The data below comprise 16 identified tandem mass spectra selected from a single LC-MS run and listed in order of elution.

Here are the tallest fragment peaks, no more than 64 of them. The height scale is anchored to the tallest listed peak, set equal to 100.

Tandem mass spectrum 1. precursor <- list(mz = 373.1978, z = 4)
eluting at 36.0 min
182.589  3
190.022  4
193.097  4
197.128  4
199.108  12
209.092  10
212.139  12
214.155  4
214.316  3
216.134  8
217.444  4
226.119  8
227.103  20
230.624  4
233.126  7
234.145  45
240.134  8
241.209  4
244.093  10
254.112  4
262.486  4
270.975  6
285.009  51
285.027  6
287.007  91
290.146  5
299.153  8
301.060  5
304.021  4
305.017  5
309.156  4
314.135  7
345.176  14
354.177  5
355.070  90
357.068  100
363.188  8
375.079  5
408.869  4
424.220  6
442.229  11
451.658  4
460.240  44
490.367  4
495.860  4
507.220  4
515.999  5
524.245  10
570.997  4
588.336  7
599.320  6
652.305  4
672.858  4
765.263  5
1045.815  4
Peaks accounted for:
234.145	y2 +SK
363.188	y3 +E
460.240	y4 +P
230.624	y4^2
588.336	y5 +K
216.134	y2-H2O
345.176	y3-H2O
442.229	y4-H2O
240.134	b3-CH4SO
354.177	b4-CH4SO
Best hit: M[+15.9949]GVNKDQIKPESK
Match probability: 90%
Precursor neutral mass: 1488.762 Da

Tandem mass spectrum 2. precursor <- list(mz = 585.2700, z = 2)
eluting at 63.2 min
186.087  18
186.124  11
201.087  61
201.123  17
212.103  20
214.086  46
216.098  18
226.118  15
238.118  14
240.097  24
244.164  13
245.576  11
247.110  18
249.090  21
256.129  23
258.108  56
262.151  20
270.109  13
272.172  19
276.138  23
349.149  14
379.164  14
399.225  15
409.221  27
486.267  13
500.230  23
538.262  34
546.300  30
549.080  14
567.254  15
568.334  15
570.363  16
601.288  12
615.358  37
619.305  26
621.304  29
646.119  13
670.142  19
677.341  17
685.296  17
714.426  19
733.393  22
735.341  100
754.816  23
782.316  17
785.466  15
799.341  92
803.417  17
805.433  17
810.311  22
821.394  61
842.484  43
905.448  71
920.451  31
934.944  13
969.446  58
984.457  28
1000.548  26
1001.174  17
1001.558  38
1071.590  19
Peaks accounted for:
262.151	y2 +SR
409.221	y3 +F
538.262	y4 +E
685.296	y5 +M[+15.9949]
799.341	y6 +N
969.446	y8 +GI
201.087	b2 +AE
258.108	b3 +G
735.341	y6-CH4SO
782.316	y6-NH3
905.448	y8-CH4SO
240.097	b3-H2O
Best hit: AEGINM[+15.9949]EFSR
Match probability: 90%
Precursor neutral mass: 1168.525 Da

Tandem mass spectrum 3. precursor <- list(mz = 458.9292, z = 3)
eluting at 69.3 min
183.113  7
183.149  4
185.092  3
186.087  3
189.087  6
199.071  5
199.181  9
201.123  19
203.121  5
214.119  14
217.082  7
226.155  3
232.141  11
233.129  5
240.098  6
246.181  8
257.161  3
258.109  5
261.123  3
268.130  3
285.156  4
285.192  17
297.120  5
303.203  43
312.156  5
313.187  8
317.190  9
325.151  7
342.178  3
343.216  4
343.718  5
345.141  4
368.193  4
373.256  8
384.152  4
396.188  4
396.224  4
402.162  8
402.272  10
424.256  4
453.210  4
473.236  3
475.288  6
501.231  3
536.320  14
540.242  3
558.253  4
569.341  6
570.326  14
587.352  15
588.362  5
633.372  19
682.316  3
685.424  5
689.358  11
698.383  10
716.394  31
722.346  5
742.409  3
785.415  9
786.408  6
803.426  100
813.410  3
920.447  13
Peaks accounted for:
373.256	y3 +VVR
536.320	y4 +Y
633.372	y5 +P
317.190	y5^2
742.409	b7
257.161	y2-NH3
Best hit: KKLDEGAPYVVR
Match probability: 90%
Precursor neutral mass: 1373.766 Da

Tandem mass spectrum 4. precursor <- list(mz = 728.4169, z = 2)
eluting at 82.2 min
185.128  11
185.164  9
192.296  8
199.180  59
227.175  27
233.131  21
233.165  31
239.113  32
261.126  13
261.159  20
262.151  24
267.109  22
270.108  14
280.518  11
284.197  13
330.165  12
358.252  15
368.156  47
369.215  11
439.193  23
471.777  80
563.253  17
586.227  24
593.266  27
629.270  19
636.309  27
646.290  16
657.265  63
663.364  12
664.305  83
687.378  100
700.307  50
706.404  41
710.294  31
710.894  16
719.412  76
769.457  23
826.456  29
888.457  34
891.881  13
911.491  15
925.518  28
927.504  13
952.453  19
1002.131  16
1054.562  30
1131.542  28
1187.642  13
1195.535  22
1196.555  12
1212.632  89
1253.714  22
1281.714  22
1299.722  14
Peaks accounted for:
262.151	y2 +SR
687.378	y7
471.777	y9^2 +VR
227.175	b2 +LL
284.197	b3 +G
769.457	b7
1281.714	b13
826.456	y8-NH3
925.518	y9-NH3
1054.562	y10-NH3
1212.632	y12-NH3
663.364	y13-NH3^2
199.180	a2
1253.714	a13
719.412	p-H2O^2
330.165	int TEV
369.215	int PVTA
Best hit: LLGTEVRPVTAGSR
Match probability: 90%
Precursor neutral mass: 1454.819 Da

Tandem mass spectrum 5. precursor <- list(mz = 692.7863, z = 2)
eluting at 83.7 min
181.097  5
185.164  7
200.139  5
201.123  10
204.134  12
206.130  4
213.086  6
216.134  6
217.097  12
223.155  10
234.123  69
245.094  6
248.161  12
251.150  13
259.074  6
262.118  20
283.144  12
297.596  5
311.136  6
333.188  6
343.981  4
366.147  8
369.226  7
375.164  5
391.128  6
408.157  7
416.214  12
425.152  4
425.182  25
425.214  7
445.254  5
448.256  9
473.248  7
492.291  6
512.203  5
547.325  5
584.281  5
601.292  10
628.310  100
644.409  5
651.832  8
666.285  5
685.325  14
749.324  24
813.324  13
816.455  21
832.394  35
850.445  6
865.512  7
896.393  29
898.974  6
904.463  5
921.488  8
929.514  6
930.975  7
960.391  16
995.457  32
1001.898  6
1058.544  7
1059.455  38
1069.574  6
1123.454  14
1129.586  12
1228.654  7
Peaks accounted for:
666.285	y5
813.324	y6 +M[+15.9949]
960.391	y7 +F
1123.454	y8 +Y
262.118	b2 +NF
425.182	b3 +Y
473.248	y4-CH4SO
749.324	y6-CH4SO
896.393	y7-CH4SO
1059.455	y8-CH4SO
245.094	b2-NH3
408.157	b3-NH3
234.123	a2
391.128	int EM[+15.9949]N
Best hit: NFYFM[+15.9949]EM[+15.9949]NTR
Match probability: 90%
Precursor neutral mass: 1383.558 Da
Likely interfering peptide: SKPSTM[+15.9949]SLVAHNLPNNPPR (3+), giving b2 216.134, y3 369.226, y8 921.488, y9 1058.544, y10 1129.586, y11 1228.654

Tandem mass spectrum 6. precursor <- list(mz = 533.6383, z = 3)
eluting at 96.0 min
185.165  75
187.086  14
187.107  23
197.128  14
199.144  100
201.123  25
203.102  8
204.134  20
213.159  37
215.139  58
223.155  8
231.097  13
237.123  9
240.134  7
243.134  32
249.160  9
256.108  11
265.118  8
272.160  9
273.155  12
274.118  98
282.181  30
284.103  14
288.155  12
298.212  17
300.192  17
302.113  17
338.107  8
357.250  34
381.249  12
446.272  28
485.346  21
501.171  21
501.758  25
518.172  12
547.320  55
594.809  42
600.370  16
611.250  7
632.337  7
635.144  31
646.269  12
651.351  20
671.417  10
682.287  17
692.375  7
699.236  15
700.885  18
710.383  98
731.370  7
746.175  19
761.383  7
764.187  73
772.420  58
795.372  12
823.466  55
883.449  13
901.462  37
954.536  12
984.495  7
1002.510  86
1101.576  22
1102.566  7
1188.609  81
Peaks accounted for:
357.250	y3 +PLK
485.346	y4 +K
600.370	y5 +D
772.420	y7 +GD
901.462	y8 +E
1002.510	y9 +T
501.758	y9^2
1101.576	y10 +V
1188.609	y11 +S
594.809	y11^2
651.351	y12^2 +I
700.885	y13^2 +V
199.144	b2 +VV
298.212	b3 +V
883.449	y8-H2O
984.495	y9-H2O
692.375	y13-NH3^2
282.181	int VIS-H2O
288.155	int SVT
300.192	int VIS
Best hit: VVVISVTEGDDKPLK
Match probability: 99%
Precursor neutral mass: 1597.893 Da

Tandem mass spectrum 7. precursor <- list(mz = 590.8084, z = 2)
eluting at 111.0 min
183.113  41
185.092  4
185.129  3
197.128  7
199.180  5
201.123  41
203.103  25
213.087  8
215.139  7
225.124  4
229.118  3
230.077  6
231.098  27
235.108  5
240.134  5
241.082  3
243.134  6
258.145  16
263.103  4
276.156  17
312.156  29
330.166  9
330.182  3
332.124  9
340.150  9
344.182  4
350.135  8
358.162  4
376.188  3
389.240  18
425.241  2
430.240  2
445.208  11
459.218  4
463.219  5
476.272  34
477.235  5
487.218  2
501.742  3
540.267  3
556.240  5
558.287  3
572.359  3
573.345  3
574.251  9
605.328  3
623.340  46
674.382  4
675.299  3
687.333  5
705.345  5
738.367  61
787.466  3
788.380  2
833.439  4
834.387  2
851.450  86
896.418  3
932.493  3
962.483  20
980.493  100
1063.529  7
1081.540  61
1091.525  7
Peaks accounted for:
276.156	y2 +EK
389.240	y3 +L
476.272	y4 +S
623.340	y5 +F
738.367	y6 +D
851.450	y7 +L
980.493	y8 +E
1081.540	y9 +T
201.123	b2 +VT
330.166	b3 +E
705.345	b6 +LDF
258.145	y2-H2O
605.328	y5-H2O
833.439	y7-H2O
962.483	y8-H2O
1063.529	y9-H2O
183.113	b2-H2O
312.156	b3-H2O
425.241	b4-H2O
540.267	b5-H2O
687.333	b6-H2O
203.103	int TE-CO
213.087	int TE-H2O
215.139	int EL-CO
225.124	int EL-H2O
229.118	int LD
231.098	int TE
235.108	int FS
243.134	int EL
263.103	int DF
332.124	int DFS-H2O
340.150	int ELD-H2O
344.182	int TEL
350.135	int DFS
358.162	int ELD
376.188	int LDF
463.219	int LDFS
477.235	int FSLE
Best hit: VTELDFSLEK
Match probability: 99%
Precursor neutral mass: 1179.602 Da

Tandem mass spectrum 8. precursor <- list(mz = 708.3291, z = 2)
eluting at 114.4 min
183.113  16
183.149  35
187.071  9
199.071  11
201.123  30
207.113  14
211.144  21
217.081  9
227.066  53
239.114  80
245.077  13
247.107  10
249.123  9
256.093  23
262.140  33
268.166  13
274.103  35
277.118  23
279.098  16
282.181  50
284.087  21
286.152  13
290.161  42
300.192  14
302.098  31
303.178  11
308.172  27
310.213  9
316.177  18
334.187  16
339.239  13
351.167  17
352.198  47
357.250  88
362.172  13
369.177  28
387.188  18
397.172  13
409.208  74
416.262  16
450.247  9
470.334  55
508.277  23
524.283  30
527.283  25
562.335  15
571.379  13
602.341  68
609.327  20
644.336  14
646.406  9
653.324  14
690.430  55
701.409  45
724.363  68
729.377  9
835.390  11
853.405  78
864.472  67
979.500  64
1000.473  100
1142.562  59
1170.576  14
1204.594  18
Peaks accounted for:
303.178	y2 +QR
416.262	y3 +L
602.341	y4 +W
701.409	y5 +V
864.472	y6 +Y
979.500	y7 +D
1142.562	y8 +Y
274.103	b3 +SGE
286.152	y2-NH3
256.093	b3-H2O
Best hit: SGEYDYVWLQR
Match probability: 90%
Precursor neutral mass: 1414.644 Da
Likely interfering peptide: EDGLFEAESYVR (2+), giving b2 245.077, b3 302.098, y4 524.283, y5 653.324, y6 724.363, y7 853.405, y8 1000.473, y10 1170.576

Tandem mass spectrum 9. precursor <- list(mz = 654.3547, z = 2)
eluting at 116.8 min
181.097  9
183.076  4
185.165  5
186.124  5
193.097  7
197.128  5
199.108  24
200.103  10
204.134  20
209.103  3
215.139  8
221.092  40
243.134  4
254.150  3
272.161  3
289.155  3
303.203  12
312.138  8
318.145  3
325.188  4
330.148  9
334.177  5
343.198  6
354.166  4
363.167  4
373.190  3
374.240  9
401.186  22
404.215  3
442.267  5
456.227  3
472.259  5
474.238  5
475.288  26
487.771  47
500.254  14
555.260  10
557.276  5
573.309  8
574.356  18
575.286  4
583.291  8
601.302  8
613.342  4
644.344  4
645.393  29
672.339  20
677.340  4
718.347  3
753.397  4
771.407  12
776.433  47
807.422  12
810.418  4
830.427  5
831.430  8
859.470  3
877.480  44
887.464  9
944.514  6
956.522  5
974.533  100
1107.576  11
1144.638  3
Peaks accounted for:
204.134	y2 +GK
303.203	y3 +V
374.240	y4 +A
475.288	y5 +T
574.356	y6 +V
645.393	y7 +A
776.433	y8 +M
877.480	y9 +T
974.533	y10 +P
487.771	y10^2
1144.638	y12 +GI
221.092	b2 +YG
334.177	b3 +I
186.124	y2-H2O
859.470	y9-H2O
956.522	y10-H2O
193.097	a2
181.097	int PT-H2O
199.108	int PT
254.150	int AVT-H2O
272.161	int AVT
312.138	int PTM-H2O
330.148	int PTM
343.198	int AVTA
401.186	int PTMA
500.254	int PTMAV
601.302	int PTMAVT
Best hit: YGIPTMAVTAVGK
Match probability: 99%
Precursor neutral mass: 1306.695 Da

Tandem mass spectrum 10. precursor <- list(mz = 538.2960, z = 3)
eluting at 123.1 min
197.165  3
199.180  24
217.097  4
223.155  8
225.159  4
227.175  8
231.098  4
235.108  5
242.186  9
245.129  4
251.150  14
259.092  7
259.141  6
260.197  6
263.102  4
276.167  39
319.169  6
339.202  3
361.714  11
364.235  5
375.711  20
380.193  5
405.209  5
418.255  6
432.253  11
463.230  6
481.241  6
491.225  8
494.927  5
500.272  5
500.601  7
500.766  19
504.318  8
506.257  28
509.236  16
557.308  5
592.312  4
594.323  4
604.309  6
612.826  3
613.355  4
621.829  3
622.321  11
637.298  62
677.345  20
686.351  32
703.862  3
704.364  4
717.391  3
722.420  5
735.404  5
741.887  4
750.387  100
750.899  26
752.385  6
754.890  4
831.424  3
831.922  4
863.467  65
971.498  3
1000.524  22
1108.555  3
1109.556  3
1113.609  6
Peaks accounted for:
276.167	y2 +TR
405.209	y3 +E
506.257	y4 +T
637.298	y5 +M
750.387	y6 +L
863.467	y7 +L
1000.524	y8 +H
500.766	y8^2
1113.609	y9 +L
557.308	y9^2
621.829	y10^2 +E
686.351	y11^2 +E
500.601	y12^3 +K
242.186	b2 +LK
500.272	b4 +EE
613.355	b5 +L
375.711	b6^2 +H
432.253	b7^2 +L
259.141	y2-NH3
612.826	y10-H2O^2
677.345	y11-H2O^2
741.887	y12-NH3^2
225.159	b2-NH3
199.180	int LL-CO
223.155	int LH-CO
227.175	int LL
231.098	int TE
251.150	int LH
259.092	int EE
364.235	int LHL
380.193	int ELH
509.236	int EELH
Best hit: LKEELHLLMTETR
Match probability: 99%
Precursor neutral mass: 1611.866 Da

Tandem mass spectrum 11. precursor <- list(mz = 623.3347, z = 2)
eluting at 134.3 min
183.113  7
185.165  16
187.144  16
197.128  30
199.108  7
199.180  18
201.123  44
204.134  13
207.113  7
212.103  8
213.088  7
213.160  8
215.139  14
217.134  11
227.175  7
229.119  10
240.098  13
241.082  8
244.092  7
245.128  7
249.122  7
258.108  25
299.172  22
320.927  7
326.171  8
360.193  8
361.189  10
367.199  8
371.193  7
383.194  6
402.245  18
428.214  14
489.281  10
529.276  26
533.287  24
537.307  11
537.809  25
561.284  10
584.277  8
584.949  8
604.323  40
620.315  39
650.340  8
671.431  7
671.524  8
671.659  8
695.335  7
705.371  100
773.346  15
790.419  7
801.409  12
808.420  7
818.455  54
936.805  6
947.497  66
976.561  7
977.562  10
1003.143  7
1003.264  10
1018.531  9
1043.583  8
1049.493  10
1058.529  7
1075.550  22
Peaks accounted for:
402.245	y3 +LNR
533.287	y4 +M
604.323	y5 +A
705.371	y6 +T
818.455	y7 +L
947.497	y8 +E
1075.550	y9 +Q
299.172	b3 +GIQ
428.214	b4 +E
1058.529	y9-NH3
529.276	y9-H2O^2
371.193	int IQE
Best hit: GIQELTAMLNR
Match probability: 99%
Precursor neutral mass: 1244.655 Da

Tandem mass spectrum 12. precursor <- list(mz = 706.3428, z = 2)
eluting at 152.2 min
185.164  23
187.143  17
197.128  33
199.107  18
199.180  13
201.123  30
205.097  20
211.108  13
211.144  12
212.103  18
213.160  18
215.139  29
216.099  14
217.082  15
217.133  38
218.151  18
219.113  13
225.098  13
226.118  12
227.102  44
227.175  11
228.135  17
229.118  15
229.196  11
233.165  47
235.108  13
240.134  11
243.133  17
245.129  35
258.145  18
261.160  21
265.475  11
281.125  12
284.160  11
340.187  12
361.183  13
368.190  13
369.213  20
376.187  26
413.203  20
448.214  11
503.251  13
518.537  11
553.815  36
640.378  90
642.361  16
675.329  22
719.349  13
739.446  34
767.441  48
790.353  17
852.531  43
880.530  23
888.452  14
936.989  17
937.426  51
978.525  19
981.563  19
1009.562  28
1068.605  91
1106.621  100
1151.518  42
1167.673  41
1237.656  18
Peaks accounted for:
675.329	y5
790.353	y6 +D
937.426	y7 +F
1151.518	y9 +DV
261.160	b2 +FL
376.187	b3 +D
233.165	a2
Best hit: FLDVFDIEEER
Match probability: 99%
Precursor neutral mass: 1410.671 Da

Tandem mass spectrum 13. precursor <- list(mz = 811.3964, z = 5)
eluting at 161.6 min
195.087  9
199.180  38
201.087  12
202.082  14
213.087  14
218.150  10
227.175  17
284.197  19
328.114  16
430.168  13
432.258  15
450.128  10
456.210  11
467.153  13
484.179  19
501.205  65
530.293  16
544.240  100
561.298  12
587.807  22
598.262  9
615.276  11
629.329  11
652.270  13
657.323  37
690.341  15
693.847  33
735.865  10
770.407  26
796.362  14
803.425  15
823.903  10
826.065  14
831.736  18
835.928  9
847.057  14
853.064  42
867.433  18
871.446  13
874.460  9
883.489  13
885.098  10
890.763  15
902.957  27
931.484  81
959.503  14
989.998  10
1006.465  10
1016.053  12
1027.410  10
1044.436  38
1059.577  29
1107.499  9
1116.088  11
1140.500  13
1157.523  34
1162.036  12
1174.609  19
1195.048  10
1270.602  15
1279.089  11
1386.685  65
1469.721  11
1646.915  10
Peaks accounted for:
432.258	y3 +KER
561.298	y4 +E
690.341	y5 +E
803.425	y6 +L
874.460	y7 +A
931.484	y8 +G
1059.577	y9 +K
530.293	y9^2
1174.609	y10 +D
587.807	y10^2
1386.685	y12 +PD
693.847	y12^2
823.903	y14^2 +LM[+15.9949]
796.362	y22^3
1279.089	y24^2 +GL
853.064	y24^3
890.763	y25^3 +L
202.082	b2 +NS
430.168	b4 +NN
501.205	b5 +A
598.262	b6 +P
1044.436	b10
1157.523	b11 +L
1270.602	b12 +I
1469.721	y13-CH4SO
484.179	b5-NH3
1027.410	b10-NH3
1140.500	b11-NH3
195.087	int GH
199.180	int LI-CO
213.087	int PD
227.175	int LI
284.197	int LLG
328.114	int PDD
456.210	int PDDK
544.240	int PPSFD
657.323	int PPSFDL
Best hit: NSNNAPPSFDLILLGLGDDGHTASLM[+15.9949]PDDKGALEEKER
Match probability: 99%
Precursor neutral mass: 4051.946 Da

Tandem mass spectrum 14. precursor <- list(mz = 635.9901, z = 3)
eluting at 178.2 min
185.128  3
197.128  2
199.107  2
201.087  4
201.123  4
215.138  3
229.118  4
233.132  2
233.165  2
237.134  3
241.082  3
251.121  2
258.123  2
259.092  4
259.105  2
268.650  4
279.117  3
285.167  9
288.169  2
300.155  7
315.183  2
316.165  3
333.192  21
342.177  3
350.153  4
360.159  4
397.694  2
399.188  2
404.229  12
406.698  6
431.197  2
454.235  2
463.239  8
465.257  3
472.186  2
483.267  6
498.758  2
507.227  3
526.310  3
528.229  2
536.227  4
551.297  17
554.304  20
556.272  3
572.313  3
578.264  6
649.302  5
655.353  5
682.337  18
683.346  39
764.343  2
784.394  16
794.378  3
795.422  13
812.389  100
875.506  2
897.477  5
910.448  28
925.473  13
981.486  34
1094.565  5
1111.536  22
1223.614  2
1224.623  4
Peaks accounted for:
333.192	y2 +WK
404.229	y3 +A
551.297	y4 +F
682.337	y5 +M
795.422	y6 +L
910.448	y7 +D
981.486	y8 +A
1094.565	y9 +L
1223.614	y10 +E
285.167	b2 +RQ
483.267	b4 +PT
554.304	b5 +A
683.346	b6 +E
342.177	b6^2
812.389	b7 +E
406.698	b7^2
925.473	b8 +L
463.239	b8^2
498.758	b9^2 +A
1111.536	b10 +D
556.272	b10^2
1224.623	b11 +L
315.183	y2-H2O
316.165	y2-NH3
465.257	b4-H2O
233.132	b4-H2O^2
268.650	b5-H2O^2
794.378	b7-H2O
397.694	b7-H2O^2
454.235	b8-H2O^2
526.310	a5
655.353	a6
784.394	a7
897.477	a8
185.128	int LA
199.107	int PT
201.087	int AE
201.123	int DL-CO
229.118	int DL
241.082	int EE-H2O
251.121	int MF-CO
258.123	int AW
259.092	int EE
279.117	int MF
300.155	int LAD
350.153	int MFA
360.159	int DLM
399.188	int PTAE
431.197	int ADLM
507.227	int DLMF
528.229	int PTAEE
Best hit: RQPTAEELADLMFAWK
Match probability: 99%
Precursor neutral mass: 1904.948 Da

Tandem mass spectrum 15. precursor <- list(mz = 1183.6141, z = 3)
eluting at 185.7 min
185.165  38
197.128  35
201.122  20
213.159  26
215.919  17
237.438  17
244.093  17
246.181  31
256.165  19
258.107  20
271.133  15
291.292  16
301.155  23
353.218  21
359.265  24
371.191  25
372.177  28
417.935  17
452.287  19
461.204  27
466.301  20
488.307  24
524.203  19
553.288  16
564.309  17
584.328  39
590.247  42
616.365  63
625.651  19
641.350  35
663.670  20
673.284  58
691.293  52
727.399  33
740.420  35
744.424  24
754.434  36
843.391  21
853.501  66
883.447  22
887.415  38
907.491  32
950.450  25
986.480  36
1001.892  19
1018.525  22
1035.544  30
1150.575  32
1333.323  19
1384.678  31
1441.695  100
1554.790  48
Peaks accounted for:
246.181	y2 +VK
359.265	y3 +I
488.307	y4 +E
616.365	y6 +GA
744.424	y7 +Q
907.491	y8 +Y
1035.544	y9 +Q
1150.575	y10 +D
1384.678	y12 +SF
1441.695	y13 +G
1554.790	y14 +I
213.159	b2 +VL
584.328	b5 +LEE
740.420	b7 +VG
853.501	b8 +L
727.399	y7-NH3
1018.525	y9-NH3
185.165	a2
197.128	int PV
244.093	int DQ
256.165	int VVG
258.107	int GAE
353.218	int PVVG
371.191	int GAEI
372.177	int LEE
452.287	int PVVGV
461.204	int PFSE
590.247	int PFSEE
691.293	int PFSEET
Best hit: VLLEEVGLPFSEETPVVGVIGSFDQYQGAEIVK
Match probability: 90%
Precursor neutral mass: 3547.820 Da

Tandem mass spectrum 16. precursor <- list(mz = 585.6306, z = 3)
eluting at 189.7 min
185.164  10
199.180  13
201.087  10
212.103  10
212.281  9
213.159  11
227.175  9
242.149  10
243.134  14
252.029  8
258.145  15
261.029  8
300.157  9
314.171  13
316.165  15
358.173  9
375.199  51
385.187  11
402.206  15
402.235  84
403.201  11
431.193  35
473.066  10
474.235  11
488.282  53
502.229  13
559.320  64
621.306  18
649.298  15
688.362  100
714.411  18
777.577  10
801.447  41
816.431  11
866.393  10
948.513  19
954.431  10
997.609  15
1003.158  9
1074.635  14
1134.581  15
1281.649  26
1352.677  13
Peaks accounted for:
375.199	y3 +AER
488.282	y4 +L
559.320	y5 +A
688.362	y6 +E
801.447	y7 +L
948.513	y8 +F
1134.581	y10 +DA
1281.649	y11 +F
1352.677	y12 +A
403.201	b4
474.235	b5 +A
621.306	b6 +F
954.431	b9 +DAF
358.173	y3-NH3
385.187	b4-H2O
201.087	int EA
243.134	int LE
314.171	int LEA
316.165	int FPA
431.193	int PAFD
502.229	int PAFDA
649.298	int PAFDAF
Best hit: ASFPAFDAFLEALAER
Match probability: 99%
Precursor neutral mass: 1753.870 Da

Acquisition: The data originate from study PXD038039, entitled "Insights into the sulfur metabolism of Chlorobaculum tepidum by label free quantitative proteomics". The specimen is from Chlorobaculum tepidum TLS. Sample conditions: material: whole cell lysate; time: 20 hours post incubation. Protein digestion was performed with trypsin. The peptide ions were fragmented by HCD.